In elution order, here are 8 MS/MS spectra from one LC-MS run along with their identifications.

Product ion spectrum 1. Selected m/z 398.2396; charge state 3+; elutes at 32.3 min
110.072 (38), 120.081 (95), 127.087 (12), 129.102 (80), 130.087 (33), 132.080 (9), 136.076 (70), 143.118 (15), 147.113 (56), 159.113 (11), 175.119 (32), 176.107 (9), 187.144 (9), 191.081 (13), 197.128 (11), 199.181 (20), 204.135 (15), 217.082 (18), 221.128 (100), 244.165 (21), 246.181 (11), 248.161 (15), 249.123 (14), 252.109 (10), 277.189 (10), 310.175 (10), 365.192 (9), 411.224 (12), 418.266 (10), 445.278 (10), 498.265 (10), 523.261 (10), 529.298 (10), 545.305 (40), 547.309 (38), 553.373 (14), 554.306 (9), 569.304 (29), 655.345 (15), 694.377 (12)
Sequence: LTGNHITPIVK
Match probability: 90%
Could also be: nothing close
Fragment assignments: 110.07 H immonium, 129.10 y1-H2O, 130.09 y1-NH3, 147.11 y1, 187.14 a2, 197.13 b2-H2O, 244.17 a3, 246.18 y2, 523.26 b5

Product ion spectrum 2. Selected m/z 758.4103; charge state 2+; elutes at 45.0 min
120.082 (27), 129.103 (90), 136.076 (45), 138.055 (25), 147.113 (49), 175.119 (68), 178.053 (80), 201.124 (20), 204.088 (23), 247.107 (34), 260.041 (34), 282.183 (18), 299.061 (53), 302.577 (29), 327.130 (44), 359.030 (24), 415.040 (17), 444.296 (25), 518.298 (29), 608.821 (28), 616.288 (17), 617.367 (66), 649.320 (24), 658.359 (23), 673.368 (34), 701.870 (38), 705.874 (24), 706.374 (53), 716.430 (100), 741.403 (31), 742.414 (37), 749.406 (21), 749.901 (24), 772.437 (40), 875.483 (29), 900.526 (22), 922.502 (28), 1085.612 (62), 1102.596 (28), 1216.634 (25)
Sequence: ISVNSDKVNDAVVR
Match probability: 99%
Could also be: nothing close
Fragment assignments: 175.12 y1, 201.12 b2, 282.18 b3-H2O, 444.30 y4, 608.82 y11++, 616.29 b6, 658.36 y12++, 673.37 y6, 701.87 y13++, 749.41 precursor-H2O++, 749.90 precursor-NH3++, 772.44 y7, 900.53 y8, 1102.60 y10, 1216.63 y11

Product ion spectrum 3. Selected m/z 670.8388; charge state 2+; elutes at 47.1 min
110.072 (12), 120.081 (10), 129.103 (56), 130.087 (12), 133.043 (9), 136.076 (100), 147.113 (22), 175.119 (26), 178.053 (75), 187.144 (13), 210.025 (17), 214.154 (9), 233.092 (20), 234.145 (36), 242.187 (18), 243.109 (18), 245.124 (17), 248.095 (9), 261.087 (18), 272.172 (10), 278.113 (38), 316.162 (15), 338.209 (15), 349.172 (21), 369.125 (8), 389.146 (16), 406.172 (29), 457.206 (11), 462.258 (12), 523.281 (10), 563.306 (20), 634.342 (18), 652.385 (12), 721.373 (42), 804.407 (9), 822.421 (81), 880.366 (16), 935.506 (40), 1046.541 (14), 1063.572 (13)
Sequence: YNQLTSATLDSK
Match probability: 99%
Could also be: nothing close
Fragment assignments: 129.10 y1-H2O, 130.09 y1-NH3, 136.08 Y immonium, 147.11 y1, 234.15 y2, 243.11 internal-NQ, 261.09 b2-NH3, 278.11 b2, 349.17 y3, 389.15 b3-NH3, 406.17 b3, 462.26 y4, 523.28 y10-H2O++, 563.31 y5, 634.34 y6, 721.37 y7, 804.41 y8-H2O, 822.42 y8, 935.51 y9, 1046.54 y10-NH3, 1063.57 y10

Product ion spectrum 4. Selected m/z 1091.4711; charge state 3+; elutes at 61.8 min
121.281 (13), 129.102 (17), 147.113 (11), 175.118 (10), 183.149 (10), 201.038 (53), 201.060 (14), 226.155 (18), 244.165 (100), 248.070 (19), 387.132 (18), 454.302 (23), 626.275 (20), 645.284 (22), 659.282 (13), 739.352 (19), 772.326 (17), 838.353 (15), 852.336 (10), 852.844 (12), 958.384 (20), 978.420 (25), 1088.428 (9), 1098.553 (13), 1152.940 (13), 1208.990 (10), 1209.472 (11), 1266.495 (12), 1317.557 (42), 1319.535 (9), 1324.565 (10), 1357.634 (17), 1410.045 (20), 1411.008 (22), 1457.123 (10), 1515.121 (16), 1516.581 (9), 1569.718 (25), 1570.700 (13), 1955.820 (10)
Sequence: SC[Carbamidomethyl]IAGHLHC[Carbamidomethyl]SGHPEC[Carbamidomethyl]PDGSDELNC[Carbamidomethyl]GAPIPK
Match probability: 90%
Could also be: nothing close
Fragment assignments: 129.10 y1-H2O, 147.11 y1, 226.16 y2-H2O, 244.17 y2, 248.07 b2, 387.13 internal-PEC[Carbamidomethyl], 454.30 y4, 626.28 b6, 659.28 b12++, 739.35 b7, 772.33 b14++, 852.34 b15++, 852.84 b15++ isotope, 958.38 b17++, 978.42 y18++, 1098.55 y10, 1208.99 b22++, 1317.56 b12, 1357.63 y13, 1410.05 b26++, 1515.12 b28++, 1569.72 y15, 1955.82 y18

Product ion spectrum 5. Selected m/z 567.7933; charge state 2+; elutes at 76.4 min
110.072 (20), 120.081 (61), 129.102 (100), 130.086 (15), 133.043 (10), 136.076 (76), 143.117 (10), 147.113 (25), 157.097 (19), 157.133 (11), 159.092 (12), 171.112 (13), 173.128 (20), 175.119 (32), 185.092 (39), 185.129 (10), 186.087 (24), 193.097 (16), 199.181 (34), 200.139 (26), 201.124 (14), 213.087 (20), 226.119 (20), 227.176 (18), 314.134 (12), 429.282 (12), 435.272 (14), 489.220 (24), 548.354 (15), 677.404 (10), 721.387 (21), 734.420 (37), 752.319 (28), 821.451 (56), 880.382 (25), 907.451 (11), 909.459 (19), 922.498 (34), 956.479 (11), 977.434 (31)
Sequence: DPTSGEILFR
Match probability: 99%
Could also be: nothing close
Fragment assignments: 120.08 F immonium, 175.12 y1, 185.09 a2, 213.09 b2, 314.13 b3, 435.27 y3, 548.35 y4, 677.40 y5, 734.42 y6, 821.45 y7, 922.50 y8

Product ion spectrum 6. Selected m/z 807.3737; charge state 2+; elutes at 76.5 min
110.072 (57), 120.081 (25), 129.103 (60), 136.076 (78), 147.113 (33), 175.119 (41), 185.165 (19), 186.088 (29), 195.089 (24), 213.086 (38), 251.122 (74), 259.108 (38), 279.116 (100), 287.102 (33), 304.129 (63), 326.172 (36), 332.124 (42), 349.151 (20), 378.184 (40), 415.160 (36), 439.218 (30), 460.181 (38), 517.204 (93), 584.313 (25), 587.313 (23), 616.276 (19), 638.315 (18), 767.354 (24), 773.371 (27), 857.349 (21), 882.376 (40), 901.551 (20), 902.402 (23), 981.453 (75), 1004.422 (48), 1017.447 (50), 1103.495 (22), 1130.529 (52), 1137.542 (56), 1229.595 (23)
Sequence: GQPDLVFSSDEEYK
Match probability: 90%
Could also be: nothing close
Fragment assignments: 120.08 F immonium, 129.10 y1-H2O, 136.08 Y immonium, 147.11 y1, 186.09 b2, 439.22 y3, 857.35 y7, 1004.42 y8, 1103.50 y9

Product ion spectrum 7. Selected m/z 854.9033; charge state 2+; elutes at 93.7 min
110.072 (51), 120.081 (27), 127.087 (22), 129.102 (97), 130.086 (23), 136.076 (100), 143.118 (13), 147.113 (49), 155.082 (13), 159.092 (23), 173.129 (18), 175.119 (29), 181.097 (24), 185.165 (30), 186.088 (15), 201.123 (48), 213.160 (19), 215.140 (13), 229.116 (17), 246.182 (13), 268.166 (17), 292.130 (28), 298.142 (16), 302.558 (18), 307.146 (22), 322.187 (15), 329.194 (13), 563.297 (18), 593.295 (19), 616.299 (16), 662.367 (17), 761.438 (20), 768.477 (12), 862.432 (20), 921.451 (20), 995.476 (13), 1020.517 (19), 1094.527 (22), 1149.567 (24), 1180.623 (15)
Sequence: YQWHVDDDLAGYVK
Match probability: 90%
Could also be: nothing close
Fragment assignments: 110.07 H immonium, 129.10 y1-H2O, 130.09 y1-NH3, 136.08 Y immonium, 147.11 y1, 159.09 W immonium, 246.18 y2, 292.13 b2, 616.30 y11++, 862.43 y8-H2O, 995.48 y9, 1094.53 y10

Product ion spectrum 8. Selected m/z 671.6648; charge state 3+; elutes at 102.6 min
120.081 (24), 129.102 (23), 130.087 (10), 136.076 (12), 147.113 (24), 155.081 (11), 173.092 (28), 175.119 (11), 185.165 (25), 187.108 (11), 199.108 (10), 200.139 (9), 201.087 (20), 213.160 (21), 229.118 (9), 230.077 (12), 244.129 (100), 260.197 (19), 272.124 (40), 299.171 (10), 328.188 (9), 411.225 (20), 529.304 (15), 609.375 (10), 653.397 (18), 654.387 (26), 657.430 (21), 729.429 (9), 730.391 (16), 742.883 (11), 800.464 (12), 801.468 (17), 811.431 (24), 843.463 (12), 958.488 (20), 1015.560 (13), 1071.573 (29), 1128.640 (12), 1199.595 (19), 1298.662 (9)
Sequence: AENDVSVVGFFEKESDLK
Match probability: 90%
Could also be: nothing close
Fragment assignments: 120.08 F immonium, 129.10 y1-H2O, 130.09 y1-NH3, 147.11 y1, 173.09 a2, 201.09 b2, 260.20 y2, 742.88 y13++, 1199.60 y10, 1298.66 y11

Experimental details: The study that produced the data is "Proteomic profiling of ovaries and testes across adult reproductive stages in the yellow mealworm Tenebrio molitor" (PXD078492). Species sampled: Tenebrio molitor. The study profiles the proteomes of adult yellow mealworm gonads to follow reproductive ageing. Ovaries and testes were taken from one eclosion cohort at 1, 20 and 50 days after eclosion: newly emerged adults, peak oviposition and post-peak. Enzyme: trypsin. The peptide ions were fragmented by HCD; the mass spectrometer was Q Exactive HF.